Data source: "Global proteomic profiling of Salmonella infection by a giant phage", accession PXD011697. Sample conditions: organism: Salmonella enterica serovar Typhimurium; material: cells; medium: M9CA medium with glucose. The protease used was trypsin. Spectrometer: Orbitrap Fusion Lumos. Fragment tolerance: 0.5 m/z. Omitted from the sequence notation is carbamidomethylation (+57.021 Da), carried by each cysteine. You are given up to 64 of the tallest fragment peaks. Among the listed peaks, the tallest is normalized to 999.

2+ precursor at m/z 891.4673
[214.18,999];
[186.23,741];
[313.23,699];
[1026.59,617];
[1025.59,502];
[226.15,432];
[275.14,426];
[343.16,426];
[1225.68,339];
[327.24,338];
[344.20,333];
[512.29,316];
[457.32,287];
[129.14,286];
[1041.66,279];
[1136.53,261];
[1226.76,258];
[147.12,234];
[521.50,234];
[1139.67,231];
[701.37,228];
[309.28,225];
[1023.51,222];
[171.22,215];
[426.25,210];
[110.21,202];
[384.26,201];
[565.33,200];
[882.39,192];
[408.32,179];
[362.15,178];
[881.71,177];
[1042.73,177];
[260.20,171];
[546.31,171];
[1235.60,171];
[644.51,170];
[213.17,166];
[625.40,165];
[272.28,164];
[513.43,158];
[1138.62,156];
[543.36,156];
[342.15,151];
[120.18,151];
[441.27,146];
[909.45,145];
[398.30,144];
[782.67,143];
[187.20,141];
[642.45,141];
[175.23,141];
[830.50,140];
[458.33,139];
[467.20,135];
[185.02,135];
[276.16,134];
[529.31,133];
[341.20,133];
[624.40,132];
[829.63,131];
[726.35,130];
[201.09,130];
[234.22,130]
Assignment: NVVAGDPSPDGQ[Deamidated]GTLLIK
How sure: 0.90
Monoisotopic mass: 1780.9207 Da
Intensity explained: 29%
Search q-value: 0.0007
Ion assignments:
[214.18,999] <b2>;
[186.23,741] <a2>;
[313.23,699] <b3>;
[1026.59,617] <?>;
[1025.59,502] <?>;
[226.15,432] <?>;
[275.14,426] <?>;
[343.16,426] <?>;
[1225.68,339] <?>;
[327.24,338] <?>;
[344.20,333] <?>;
[512.29,316] <?>;
[457.32,287] <?>;
[129.14,286] <y1-H2O>;
[1041.66,279] <?>;
[1136.53,261] <?>;
[1226.76,258] <?>;
[147.12,234] <y1>;
[521.50,234] <?>;
[1139.67,231] <?>;
[701.37,228] <?>;
[309.28,225] <?>;
[1023.51,222] <?>;
[171.22,215] <?>;
[426.25,210] <?>;
[110.21,202] <?>;
[384.26,201] <b4>;
[565.33,200] <y11 2+>;
[882.39,192] <parent-H2O 2+>;
[408.32,179] <?>;
[362.15,178] <?>;
[881.71,177] <?>;
[1042.73,177] <?>;
[260.20,171] <y2>;
[546.31,171] <?>;
[1235.60,171] <?>;
[644.51,170] <y6>;
[213.17,166] <?>;
[625.40,165] <a7>;
[272.28,164] <?>;
[513.43,158] <?>;
[1138.62,156] <b12>;
[543.36,156] <?>;
[342.15,151] <?>;
[120.18,151] <?>;
[441.27,146] <b5>;
[909.45,145] <?>;
[398.30,144] <?>;
[782.67,143] <?>;
[187.20,141] <?>;
[642.45,141] <?>;
[175.23,141] <?>;
[830.50,140] <y8>;
[458.33,139] <?>;
[467.20,135] <?>;
[185.02,135] <?>;
[276.16,134] <?>;
[529.31,133] <?>;
[341.20,133] <?>;
[624.40,132] <?>;
[829.63,131] <?>;
[726.35,130] <?>;
[201.09,130] <?>;
[234.22,130] <?>